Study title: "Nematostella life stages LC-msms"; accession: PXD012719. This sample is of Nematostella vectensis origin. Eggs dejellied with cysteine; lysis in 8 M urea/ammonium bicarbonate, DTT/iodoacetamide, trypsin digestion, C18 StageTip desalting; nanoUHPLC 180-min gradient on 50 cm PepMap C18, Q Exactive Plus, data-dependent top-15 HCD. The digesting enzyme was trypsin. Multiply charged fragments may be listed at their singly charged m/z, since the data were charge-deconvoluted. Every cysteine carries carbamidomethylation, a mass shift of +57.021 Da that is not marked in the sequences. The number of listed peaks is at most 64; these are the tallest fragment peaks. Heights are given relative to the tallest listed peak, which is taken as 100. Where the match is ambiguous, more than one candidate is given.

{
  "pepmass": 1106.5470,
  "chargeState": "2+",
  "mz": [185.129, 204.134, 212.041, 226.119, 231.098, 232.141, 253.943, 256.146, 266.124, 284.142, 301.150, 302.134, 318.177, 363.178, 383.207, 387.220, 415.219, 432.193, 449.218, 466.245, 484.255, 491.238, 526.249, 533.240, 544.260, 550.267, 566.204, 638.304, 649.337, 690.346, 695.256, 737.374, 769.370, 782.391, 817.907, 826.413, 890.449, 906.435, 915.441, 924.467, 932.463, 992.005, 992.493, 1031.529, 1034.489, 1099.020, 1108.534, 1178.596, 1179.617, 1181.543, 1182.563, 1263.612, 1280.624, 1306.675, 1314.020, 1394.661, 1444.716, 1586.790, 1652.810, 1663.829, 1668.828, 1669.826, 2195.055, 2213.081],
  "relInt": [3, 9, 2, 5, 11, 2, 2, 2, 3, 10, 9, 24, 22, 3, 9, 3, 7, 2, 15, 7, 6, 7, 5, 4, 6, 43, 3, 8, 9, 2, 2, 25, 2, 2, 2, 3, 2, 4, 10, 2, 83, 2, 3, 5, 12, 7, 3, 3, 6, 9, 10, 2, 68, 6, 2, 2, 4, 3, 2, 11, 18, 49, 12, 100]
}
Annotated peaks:
m/z 204.134: y2 +GK
m/z 318.177: y3 +N
m/z 449.218: y4 +M
m/z 550.267: y5 +T
m/z 649.337: y6 +V
m/z 932.463: y8 +PW
m/z 1031.529: y9 +V
m/z 1178.596: y10 +F
m/z 1306.675: y11 +Q
m/z 1668.828: y14 +PQH
m/z 231.098: b2 +TE
m/z 302.134: b3 +A
m/z 415.219: b4 +L
m/z 544.260: b5 +E
m/z 769.370: b7 +PQ
m/z 906.435: b8 +H
m/z 1034.489: b9 +Q
m/z 1181.543: b10 +F
m/z 1280.624: b11 +V
m/z 782.391: b13^2+ +PW
m/z 301.150: y3-17
m/z 432.193: y4-17
m/z 533.240: y5-17
m/z 915.441: y8-17
m/z 826.413: y14-17^2+
m/z 526.249: b5-18
m/z 1263.612: b11-17
m/z 387.220: a4
m/z 185.129: internal-AL
m/z 226.119: internal-PQ
m/z 266.124: internal-QH
m/z 363.178: internal-PQH
m/z 383.207: internal-VPW
m/z 484.255: internal-PWVT
m/z 491.238: internal-PQHQ
m/z 638.304: internal-PQHQF
m/z 737.374: internal-PQHQFV
Best hit: TEALEPQHQFVPWVTMNGK (0.99)
Mods: none
Theoretical neutral mass: 2211.0783 Da
Matched intensity: 65%
Bonds covered: 14 of 18
Residues whose order the peaks leave open: T1-E2, P6-Q7, P12-W13, G18-K19